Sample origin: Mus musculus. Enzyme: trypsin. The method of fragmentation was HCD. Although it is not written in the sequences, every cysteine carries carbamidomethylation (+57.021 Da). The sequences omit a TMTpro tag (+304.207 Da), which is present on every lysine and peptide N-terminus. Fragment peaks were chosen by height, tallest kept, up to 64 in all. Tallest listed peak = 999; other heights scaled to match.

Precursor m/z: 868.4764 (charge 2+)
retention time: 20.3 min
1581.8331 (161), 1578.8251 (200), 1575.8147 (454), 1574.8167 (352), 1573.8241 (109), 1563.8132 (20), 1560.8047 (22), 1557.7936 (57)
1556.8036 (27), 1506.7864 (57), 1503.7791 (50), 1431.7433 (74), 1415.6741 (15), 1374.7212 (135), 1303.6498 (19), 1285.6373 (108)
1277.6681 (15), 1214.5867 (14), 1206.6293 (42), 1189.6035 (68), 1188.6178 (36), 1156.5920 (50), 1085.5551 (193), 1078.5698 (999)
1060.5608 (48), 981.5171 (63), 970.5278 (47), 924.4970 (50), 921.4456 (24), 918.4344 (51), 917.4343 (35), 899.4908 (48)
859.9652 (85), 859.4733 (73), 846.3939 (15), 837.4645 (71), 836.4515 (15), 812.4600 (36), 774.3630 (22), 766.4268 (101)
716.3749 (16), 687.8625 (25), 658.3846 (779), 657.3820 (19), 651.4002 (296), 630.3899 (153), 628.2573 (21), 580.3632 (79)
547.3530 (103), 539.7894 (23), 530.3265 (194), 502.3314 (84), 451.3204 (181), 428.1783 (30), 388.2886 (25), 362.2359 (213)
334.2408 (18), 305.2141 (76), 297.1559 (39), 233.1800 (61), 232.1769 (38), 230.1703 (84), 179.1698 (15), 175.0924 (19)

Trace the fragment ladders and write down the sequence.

The uncharged mass of the precursor at m/z 868.4764 (2+) is 1734.938 Da.

y series read C-terminus first; origin at water plus a proton (19.018):
y1 451.3204: +432.3026 = K(+304.21)
y2 580.3632: +129.0428 = E
y3 651.4002: +71.0370 = A
y4 766.4268: +115.0266 = D
y5 837.4645: +71.0377 = A
y6 924.4970: +87.0325 = S
y7 981.5171: +57.0201 = G
y8 1078.5698: +97.0527 = P
y9 1206.6293: +128.0595 = Q
y10 1277.6681: +71.0388 = A
y11 1374.7212: +97.0531 = P
Difference between MH+ and the last y ion: 361.22 = G with the terminal +304.21

b ions read from the N-terminal end; the starting point is a proton (1.007):
b1 362.2359: +361.2286 = G with the terminal +304.21
b3 530.3265: +168.0906 = possibly A + P
b4 658.3846: +128.0581 = Q
b6 812.4600: +154.0754 = possibly G + P
b7 899.4908: +87.0308 = S
b8 970.5278: +71.0370 = A
b9 1085.5551: +115.0273 = D
b10 1156.5920: +71.0369 = A
b11 1285.6373: +129.0453 = E
End of the b ladder to MH+ - H2O: 432.30 = K(+304.21)

Peptide: GPAQPGSADAEK | calculated mass: 1734.940 Da.

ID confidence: 99%
Ion assignments:
mz,ion
451.3204,y1+
580.3632,y2+
651.4002,y3+
766.4268,y4+
837.4645,y5+
924.4970,y6+
981.5171,y7+
1078.5698,y8+
539.7894,y8++
1206.6293,y9+
1277.6681,y10+
1374.7212,y11+
687.8625,y11++
362.2359,b1+
530.3265,b3+
658.3846,b4+
812.4600,b6+
899.4908,b7+
970.5278,b8+
1085.5551,b9+
1156.5920,b10+
1285.6373,b11+
1060.5608,y8-H2O+
1188.6178,y9-H2O+
1189.6035,y9-NH3+
334.2408,a1+
502.3314,a3+
630.3899,a4+
859.4733,parent-H2O++
859.9652,parent-NH3++
297.1559,int. PAQ
428.1783,int. PGSAD
305.2141,intact tag